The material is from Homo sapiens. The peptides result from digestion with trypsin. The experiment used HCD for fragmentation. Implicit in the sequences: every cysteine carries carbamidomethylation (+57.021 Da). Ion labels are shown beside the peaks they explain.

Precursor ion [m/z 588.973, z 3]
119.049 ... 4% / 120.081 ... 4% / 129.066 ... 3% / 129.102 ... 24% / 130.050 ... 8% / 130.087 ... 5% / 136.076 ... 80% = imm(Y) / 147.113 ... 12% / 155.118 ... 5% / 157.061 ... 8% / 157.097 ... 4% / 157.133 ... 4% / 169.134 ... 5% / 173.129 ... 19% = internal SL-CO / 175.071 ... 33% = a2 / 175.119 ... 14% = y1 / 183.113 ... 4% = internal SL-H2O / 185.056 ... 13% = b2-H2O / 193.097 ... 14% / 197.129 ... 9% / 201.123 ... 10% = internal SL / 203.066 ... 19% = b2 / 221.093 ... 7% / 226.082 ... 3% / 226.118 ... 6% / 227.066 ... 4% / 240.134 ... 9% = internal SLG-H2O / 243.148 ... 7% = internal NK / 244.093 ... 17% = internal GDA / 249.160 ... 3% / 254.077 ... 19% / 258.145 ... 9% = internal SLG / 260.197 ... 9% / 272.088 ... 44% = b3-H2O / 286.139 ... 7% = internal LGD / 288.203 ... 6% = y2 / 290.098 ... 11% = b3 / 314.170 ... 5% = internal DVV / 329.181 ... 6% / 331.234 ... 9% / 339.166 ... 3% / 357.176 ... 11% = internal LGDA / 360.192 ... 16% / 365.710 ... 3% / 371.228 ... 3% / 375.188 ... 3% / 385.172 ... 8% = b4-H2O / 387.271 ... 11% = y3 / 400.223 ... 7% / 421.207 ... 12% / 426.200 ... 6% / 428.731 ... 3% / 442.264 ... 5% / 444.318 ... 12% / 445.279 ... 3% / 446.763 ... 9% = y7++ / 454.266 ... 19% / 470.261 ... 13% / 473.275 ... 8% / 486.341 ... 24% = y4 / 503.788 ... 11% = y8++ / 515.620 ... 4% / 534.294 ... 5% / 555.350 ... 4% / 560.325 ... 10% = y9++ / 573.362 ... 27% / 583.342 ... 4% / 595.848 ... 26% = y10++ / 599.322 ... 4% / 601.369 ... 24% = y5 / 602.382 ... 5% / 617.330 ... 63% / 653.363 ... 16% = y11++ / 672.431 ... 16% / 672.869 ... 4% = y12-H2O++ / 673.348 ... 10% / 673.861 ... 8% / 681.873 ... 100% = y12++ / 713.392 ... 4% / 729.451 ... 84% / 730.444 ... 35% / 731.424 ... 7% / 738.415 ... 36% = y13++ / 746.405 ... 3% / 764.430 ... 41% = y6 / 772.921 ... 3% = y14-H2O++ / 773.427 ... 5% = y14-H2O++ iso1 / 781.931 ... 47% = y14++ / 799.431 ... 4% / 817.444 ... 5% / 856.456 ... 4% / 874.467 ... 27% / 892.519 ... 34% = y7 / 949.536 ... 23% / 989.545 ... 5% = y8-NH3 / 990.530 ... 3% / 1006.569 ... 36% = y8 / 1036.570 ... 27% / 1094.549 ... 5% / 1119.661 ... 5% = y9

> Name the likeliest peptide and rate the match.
{"N[Deamidated]SSLGDAINKYDVVIR": 0.99}

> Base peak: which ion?
m/z 681.873 is assigned as y12++, that is, the last 12 residues (GDAINKYDVVIR), charge 2+.